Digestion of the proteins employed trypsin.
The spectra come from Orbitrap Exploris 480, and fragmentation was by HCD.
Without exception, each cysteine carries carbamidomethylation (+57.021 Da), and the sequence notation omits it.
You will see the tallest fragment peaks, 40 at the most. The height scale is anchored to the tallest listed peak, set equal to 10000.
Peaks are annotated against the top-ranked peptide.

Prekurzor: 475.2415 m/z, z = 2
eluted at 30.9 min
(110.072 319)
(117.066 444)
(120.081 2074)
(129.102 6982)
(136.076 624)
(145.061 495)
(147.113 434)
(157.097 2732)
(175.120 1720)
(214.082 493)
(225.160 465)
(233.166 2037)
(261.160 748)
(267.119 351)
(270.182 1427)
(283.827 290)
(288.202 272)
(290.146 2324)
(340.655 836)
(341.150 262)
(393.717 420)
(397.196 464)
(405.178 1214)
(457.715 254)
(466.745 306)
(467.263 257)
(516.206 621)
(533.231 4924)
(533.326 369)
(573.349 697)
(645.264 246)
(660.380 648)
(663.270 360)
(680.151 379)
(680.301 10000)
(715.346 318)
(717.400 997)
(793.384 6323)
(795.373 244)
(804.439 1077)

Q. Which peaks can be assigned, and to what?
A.
y1 175.120
y2 290.146
y3 405.178
y4 533.231
y4^2 267.119
y5 680.301
y5^2 340.655
y6 793.384
y6^2 397.196
b2 157.097
b3 270.182
y4-NH3 516.206
y5-NH3 663.270
a2 129.102
internal LF-CO 233.166
internal LF 261.160
Imm-F 120.081

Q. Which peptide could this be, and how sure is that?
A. GVLFQDDR [0.99]